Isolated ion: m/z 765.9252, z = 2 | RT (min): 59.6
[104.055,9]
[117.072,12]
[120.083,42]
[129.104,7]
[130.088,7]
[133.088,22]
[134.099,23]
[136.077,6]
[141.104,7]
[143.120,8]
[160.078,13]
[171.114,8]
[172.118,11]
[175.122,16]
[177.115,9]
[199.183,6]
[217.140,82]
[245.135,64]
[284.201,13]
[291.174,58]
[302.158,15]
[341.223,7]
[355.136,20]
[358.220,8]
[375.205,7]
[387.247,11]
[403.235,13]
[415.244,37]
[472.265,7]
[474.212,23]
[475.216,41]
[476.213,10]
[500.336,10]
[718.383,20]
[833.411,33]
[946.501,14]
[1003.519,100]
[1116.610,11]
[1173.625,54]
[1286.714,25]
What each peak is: 175.12 = y1 +R; 403.24 = y3 +LD; 718.38 = y6 +TVD; 833.41 = y7 +D; 946.50 = y8 +I; 1003.52 = y9 +G; 1116.61 = y10 +I; 1173.63 = y11 +G; 1286.71 = y12 +I; 245.14 = b2 +MI; 358.22 = b3 +I; 415.24 = b4 +G; 217.14 = a2; 387.25 = a4; 143.12 = int. IG-28; 171.11 = int. IG; 284.20 = int. IIG; 341.22 = int. IGIG; 104.06 = Imm-M
Peptide matches:
* MIIGIGIDTVDLDR [99%]
Modified residues: none
Precursor error: +15.4 ppm
Explained intensity: 60%
Bonds covered: 9 of 13
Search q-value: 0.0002
Taxon: Brochothrix thermosphacta
Residues whose order the peaks leave open: M1-I2, T9-D11, L12-D13

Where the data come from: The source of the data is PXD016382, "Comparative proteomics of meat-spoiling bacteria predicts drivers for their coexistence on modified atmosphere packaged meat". Recorded for this sample: material: bacterial cells; medium: meat simulation medium; time: exponential growth phase. Digest: trypsin. These are HCD spectra acquired on Q Exactive HF-X.